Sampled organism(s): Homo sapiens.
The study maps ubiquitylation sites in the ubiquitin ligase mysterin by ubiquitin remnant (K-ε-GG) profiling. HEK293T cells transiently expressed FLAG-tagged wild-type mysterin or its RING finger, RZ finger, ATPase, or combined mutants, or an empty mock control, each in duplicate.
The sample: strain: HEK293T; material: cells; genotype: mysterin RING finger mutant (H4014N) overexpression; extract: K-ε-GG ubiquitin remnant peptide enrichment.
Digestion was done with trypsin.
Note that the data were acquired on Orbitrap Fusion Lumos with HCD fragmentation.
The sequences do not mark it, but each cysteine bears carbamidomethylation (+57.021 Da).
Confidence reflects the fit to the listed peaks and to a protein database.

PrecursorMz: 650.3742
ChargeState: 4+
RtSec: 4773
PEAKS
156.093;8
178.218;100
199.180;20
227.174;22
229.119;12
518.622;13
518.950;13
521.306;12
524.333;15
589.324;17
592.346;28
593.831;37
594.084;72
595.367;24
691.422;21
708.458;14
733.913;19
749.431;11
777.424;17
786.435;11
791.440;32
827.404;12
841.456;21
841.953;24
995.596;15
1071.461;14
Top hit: LLPPGAVVAVGASGGK(gg)DSTVLAHVLR
Certainty: probable
Chemical formula: C115H196N34O34; Monoisotopic mass: 2597.4653 Da; Error: +0.9 ppm; Intensity explained: 63%; Bond coverage: 8 of 25; Protein: Cytoplasmic tRNA 2-thiolation protein 1 (CTU1, Q7Z7A3); Position in protein: 47-72; Order not fixed by the main ion series: P3-V10, G11-A12, G14-D17, S18-V20, H23-R26
Ions assigned: 594.084 is y24^4 isotope | 593.831 is y24^4 | 791.440 is y24^3 | 595.367 is y5 | 841.953 is y16^2 isotope | 227.174 is b2 | 691.422 is y6-NH3 | 841.456 is y16^2 | 199.180 is a2 | 733.913 is y13^2 | 777.424 is y14^2 | 995.596 is y9 | 524.333 is y4 | 708.458 is y6 | 518.622 is y14^3 | 521.306 is PPGAVV internal